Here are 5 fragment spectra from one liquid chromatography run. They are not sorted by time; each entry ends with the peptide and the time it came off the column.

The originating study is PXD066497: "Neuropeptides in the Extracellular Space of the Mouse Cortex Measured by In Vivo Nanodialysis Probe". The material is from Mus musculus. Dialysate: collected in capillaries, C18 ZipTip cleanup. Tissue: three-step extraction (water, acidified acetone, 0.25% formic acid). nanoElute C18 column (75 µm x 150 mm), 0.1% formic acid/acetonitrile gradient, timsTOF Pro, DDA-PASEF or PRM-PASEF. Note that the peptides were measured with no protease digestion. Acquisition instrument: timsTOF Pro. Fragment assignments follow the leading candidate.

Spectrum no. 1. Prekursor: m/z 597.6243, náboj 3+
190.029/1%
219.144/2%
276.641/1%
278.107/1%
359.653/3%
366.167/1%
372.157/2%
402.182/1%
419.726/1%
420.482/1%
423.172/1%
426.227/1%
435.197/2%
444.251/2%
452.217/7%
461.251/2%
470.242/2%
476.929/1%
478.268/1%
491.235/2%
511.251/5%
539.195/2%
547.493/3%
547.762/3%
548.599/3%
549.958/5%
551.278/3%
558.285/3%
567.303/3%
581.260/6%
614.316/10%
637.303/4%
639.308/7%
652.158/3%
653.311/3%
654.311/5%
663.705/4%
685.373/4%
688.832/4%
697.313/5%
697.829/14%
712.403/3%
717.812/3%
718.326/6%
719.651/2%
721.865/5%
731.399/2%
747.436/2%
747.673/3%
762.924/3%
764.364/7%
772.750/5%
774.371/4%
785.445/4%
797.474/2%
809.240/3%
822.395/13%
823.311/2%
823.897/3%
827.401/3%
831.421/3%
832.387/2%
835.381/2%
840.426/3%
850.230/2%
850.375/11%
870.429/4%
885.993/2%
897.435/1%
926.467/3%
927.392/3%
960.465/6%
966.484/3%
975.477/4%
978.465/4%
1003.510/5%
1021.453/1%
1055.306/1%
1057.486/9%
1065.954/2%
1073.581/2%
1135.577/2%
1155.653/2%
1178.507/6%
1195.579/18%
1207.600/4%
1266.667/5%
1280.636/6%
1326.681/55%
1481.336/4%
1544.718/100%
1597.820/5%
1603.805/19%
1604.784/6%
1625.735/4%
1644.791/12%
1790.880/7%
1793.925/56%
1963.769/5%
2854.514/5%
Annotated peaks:
  452.22 y3
  581.26 y4
  718.33 y5
  1057.49 y8
  1326.68 y10
  1544.72 y12
  822.40 y13(2+)
  548.60 y13(3+)
  831.42 b7
  960.47 b8
  435.20 y3-NH3
  1195.58 y9-H2O
  764.36 y12-NH3(2+)
  219.14 a2
ID: FVCDIRPEIHENYR - very strong
Eluted at 13.6 min

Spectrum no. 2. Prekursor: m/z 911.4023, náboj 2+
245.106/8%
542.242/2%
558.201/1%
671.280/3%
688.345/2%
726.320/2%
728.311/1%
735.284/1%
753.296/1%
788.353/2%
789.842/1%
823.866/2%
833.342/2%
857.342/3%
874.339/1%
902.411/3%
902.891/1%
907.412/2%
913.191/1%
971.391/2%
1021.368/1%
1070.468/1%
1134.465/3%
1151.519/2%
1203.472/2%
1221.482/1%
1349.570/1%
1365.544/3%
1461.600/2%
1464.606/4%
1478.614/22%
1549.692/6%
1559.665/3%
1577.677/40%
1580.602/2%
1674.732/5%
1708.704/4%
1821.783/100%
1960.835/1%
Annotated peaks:
  688.35 y6
  1151.52 y10
  1708.70 y15
  542.24 b5
  671.28 b6
  728.31 b7
  857.34 b8
  971.39 b9
  1134.47 b10
  1221.48 b11
  1349.57 b12
  1478.61 b13
  1577.68 b14
  1674.73 b15
  1203.47 b11-H2O
  1461.60 b13-NH3
  1559.67 b14-H2O
  1549.69 a14
  902.89 parent-NH3(2+)
  1821.78 parent
  558.20 int PSDEE
ID: LPSDEEGENYSKEVPE - very strong
Eluted at 11.5 min

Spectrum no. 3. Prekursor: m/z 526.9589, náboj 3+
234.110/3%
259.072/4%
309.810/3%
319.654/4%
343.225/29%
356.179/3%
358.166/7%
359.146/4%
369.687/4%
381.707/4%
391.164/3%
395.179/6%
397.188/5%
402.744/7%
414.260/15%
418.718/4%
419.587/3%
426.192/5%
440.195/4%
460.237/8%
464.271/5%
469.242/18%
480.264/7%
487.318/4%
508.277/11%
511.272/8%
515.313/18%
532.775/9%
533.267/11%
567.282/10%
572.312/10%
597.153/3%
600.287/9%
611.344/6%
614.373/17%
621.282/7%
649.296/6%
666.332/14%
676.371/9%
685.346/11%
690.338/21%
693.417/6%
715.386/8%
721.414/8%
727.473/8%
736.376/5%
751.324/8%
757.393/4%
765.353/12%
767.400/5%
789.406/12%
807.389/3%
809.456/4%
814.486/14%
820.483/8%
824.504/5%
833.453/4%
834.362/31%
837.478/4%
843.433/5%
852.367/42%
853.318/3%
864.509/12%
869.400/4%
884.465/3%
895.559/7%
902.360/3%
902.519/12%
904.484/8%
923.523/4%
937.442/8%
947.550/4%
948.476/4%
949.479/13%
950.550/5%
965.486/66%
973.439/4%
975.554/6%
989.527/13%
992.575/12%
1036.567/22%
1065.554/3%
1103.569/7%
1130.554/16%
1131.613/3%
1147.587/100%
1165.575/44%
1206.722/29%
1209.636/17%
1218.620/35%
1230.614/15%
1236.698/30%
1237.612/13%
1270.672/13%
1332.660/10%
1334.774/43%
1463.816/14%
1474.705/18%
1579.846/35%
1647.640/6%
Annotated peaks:
  343.23 y3
  414.26 y4
  515.31 y5
  614.37 y6
  727.47 y7
  814.49 y8
  1206.72 y11
  1334.77 y12
  1463.82 y13
  765.35 b6
  965.49 b8
  532.78 b9(2+)
  1165.58 b10
  895.56 y9-H2O
  834.36 b7-H2O
  1147.59 b10-H2O
  1218.62 b11-H2O
  480.26 int HRVS
ID: DEQHRVSLVTAPVK - very strong
Eluted at 10.2 min

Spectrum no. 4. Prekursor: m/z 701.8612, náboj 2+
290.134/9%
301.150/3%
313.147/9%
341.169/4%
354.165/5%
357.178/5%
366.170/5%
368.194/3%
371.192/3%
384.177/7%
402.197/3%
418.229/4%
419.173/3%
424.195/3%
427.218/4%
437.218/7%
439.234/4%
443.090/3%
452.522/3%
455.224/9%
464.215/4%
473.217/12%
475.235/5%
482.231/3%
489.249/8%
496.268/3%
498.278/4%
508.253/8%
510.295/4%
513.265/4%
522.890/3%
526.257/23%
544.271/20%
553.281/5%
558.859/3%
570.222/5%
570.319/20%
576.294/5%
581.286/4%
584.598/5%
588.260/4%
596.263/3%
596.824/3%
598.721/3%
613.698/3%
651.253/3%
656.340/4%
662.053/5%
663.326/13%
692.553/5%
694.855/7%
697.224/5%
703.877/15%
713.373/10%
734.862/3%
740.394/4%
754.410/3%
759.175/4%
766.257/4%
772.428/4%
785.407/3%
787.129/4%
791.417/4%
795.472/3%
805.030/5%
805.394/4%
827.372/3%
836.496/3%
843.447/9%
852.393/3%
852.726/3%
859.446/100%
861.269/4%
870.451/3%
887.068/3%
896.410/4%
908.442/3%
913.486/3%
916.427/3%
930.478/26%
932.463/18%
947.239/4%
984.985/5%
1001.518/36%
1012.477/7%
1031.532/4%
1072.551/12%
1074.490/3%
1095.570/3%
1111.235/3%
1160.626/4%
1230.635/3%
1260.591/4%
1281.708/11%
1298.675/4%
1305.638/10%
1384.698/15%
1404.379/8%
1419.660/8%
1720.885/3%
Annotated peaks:
  290.13 y3
  418.23 y4
  576.29 y6
  663.33 y7
  859.45 y9
  930.48 y10
  1001.52 y11
  1072.55 y12
  1230.64 y14
  402.20 b5
  544.27 b7
  740.39 b9
  313.15 b4-H2O
  455.22 b6-H2O
  526.26 b7-H2O
  1095.57 b13-H2O
  596.82 b14-H2O(2+)
  301.15 int ASAA
  371.19 int PVSS
  570.32 int PVSSAK
ID: ATASAAAPVSSAKPSS - very strong
Eluted at 7.6 min

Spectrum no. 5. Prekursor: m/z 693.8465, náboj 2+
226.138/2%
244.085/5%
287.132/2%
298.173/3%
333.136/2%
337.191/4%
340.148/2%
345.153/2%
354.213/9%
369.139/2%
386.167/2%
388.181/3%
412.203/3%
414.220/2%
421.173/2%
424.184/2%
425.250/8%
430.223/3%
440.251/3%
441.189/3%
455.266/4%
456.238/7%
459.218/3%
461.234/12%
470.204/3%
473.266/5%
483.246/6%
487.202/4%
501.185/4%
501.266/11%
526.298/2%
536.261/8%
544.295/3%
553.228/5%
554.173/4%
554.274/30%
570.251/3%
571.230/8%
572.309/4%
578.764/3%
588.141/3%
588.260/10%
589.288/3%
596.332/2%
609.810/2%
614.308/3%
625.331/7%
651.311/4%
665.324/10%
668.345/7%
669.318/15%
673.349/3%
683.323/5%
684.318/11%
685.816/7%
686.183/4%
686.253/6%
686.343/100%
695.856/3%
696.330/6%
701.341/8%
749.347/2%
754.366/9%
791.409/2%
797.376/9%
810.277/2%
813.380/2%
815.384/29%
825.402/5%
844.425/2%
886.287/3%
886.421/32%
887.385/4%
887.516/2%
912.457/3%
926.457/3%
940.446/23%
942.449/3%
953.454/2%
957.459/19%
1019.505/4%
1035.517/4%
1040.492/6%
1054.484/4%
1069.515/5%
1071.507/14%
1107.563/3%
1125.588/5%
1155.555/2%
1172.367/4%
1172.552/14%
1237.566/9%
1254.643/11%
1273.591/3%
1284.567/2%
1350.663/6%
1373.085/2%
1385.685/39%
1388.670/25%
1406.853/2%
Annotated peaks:
  333.14 y3
  461.23 y4
  589.29 y5
  686.34 y6
  815.38 y7
  886.42 y8
  957.46 y9
  1071.51 y10
  536.26 y10(2+)
  1172.55 y11
  1273.59 y12
  430.22 b4
  501.27 b5
  572.31 b6
  701.34 b7
  926.46 b9
  1125.59 b11
  1254.64 b12
  668.35 y6-H2O
  669.32 y6-NH3
  797.38 y7-H2O
  940.45 y9-NH3
  1054.48 y10-NH3
  298.17 b3-H2O
  683.32 b7-H2O
  684.32 b7-NH3
  1107.56 b11-H2O
  673.35 a7
  287.13 int TNA
  354.21 int PQK
  386.17 int NAAE
  388.18 int TTNA
  425.25 int PQKA
ID: ITTNAAEPQKAEN - very strong
Eluted at 7.2 min